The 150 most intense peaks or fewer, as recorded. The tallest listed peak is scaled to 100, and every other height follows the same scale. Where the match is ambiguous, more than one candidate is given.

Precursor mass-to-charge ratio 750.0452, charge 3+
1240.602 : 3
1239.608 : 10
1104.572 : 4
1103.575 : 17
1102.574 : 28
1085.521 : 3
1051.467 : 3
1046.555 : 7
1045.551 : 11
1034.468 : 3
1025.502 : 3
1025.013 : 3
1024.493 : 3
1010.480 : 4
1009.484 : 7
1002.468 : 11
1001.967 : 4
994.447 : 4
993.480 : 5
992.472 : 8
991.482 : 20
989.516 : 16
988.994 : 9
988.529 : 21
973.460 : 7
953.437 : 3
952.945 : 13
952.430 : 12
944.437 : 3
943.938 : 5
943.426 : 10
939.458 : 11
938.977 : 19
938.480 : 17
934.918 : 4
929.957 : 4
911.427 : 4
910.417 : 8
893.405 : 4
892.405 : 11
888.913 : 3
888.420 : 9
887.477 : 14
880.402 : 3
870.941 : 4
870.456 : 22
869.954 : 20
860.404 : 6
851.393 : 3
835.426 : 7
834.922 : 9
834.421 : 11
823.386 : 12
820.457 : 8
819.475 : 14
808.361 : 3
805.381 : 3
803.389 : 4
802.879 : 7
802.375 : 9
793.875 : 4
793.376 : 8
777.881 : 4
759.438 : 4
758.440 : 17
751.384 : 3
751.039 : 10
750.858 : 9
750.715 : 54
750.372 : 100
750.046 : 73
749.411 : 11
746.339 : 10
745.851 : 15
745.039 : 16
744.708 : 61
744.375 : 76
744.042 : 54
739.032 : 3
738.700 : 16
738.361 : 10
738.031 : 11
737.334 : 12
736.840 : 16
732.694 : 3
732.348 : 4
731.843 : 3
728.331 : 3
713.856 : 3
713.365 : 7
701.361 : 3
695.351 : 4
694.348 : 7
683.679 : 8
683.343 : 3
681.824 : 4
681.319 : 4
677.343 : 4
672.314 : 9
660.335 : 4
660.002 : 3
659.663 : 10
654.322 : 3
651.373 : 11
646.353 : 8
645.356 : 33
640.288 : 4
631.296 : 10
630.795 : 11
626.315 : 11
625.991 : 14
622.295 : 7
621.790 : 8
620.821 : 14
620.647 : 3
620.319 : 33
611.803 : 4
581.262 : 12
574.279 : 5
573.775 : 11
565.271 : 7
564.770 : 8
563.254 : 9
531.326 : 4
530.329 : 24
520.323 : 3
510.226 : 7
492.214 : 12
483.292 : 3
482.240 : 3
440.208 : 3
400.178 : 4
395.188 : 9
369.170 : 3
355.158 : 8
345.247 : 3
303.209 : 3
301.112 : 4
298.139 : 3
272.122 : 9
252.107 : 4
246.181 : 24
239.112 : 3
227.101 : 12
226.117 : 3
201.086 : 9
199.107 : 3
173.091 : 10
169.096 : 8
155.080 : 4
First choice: EAATHAIESVHNTEIN[Deamidated]GQVVK
Reliability: 99%
PTMs: deamidation on N16 | Calculated mass: 2247.1131 Da | Precursor mass error: +0.3 ppm | Share of listed intensity explained: 60% | Bonds covered: 18 of 20 | Source protein: RRM domain-containing protein (NEZAVI_LOCUS3803, A0A9P0E3B1) | Location: 252-272 | Protein's organism: Nezara viridula | Order taken from the database: E1-A2, V20-K21
Fragment assignments: 173.091 -> a2+, 201.086 -> b2+, 239.112 -> int TH, 246.181 -> y2+, 252.107 -> int HN, 272.122 -> b3+, 301.112 -> int N[Deamidated]GQ, 345.247 -> y3+, 355.158 -> b4-H2O+, 400.178 -> int N[Deamidated]GQV, 492.214 -> b5-H2O+, 510.226 -> b5+, 530.329 -> y5+, 563.254 -> b6-H2O+, 564.770 -> b11-H2O++, 565.271 -> b11-H2O++ isotope, 573.775 -> b11++, 574.279 -> b11++ isotope, 581.262 -> b6+, 611.803 -> y11-NH3++, 620.319 -> y11++, 620.821 -> y11++ isotope, 621.790 -> b12-H2O++, 622.295 -> b12-H2O++ isotope, 630.795 -> b12++, 631.296 -> b12++ isotope, 645.356 -> y6+, 659.663 -> y18+++, 660.002 -> y18+++ isotope, 660.335 -> y18+++ 2nd isotope, 672.314 -> b13-H2O++, 681.319 -> b13++, 681.824 -> b13++ isotope, 683.343 -> y19+++, 683.679 -> y19+++ isotope, 694.348 -> b7+, 695.351 -> b7+ isotope, 713.365 -> y13++, 736.840 -> b14-H2O++, 744.042 -> parent-H2O+++, 744.375 -> parent-H2O+++ isotope, 744.708 -> parent-H2O+++ 2nd isotope, 745.039 -> parent-H2O+++ 3rd isotope, 745.851 -> b14++, 758.440 -> y7+, 759.438 -> y7+ isotope, 777.881 -> y14++, 793.376 -> b15-H2O++, 793.875 -> b15-H2O++ isotope, 802.375 -> b15++, 802.879 -> b15++ isotope, 805.381 -> b8-H2O+, 823.386 -> b8+, 834.421 -> y15++, 834.922 -> y15++ isotope, 835.426 -> y15++ 2nd isotope, 851.393 -> b16-NH3++, 869.954 -> y16++, 870.456 -> y16++ isotope, 887.477 -> y8+, 888.420 -> b17++, 892.405 -> b9-H2O+, 893.405 -> b9-H2O+ isotope, 910.417 -> b9+, 911.427 -> b9+ isotope, 929.957 -> y17-NH3++, 938.480 -> y17++, 938.977 -> y17++ isotope, 943.426 -> b18-H2O++, 952.430 -> b18++, 988.529 -> y9+, 988.994 -> y18++, 991.482 -> b10-H2O+, 1001.967 -> b19++, 1009.484 -> b10+, 1010.480 -> b10+ isotope, 1085.521 -> y10-NH3+, 1102.574 -> y10+, 1103.575 -> y10+ isotope, 1104.572 -> y10+ 2nd isotope, 1239.608 -> y11+, 1240.602 -> y11+ isotope

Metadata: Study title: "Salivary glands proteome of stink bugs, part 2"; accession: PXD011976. The sample was sourced from Nezara viridula. Salivary gland proteomes of two phytophagous stink bugs, the invasive brown marmorated stink bug and the native southern green stink bug, were characterised by LC-MS/MS to compare salivary protein functions relevant to plant-insect interactions. This part of the dataset holds the southern green stink bug sample. Recorded for this sample: material: salivary glands; sex and stage: mature female; extract: soluble protein extract, trypsin digest. Cleavage enzyme: trypsin. The instrument used was Q Exactive Plus.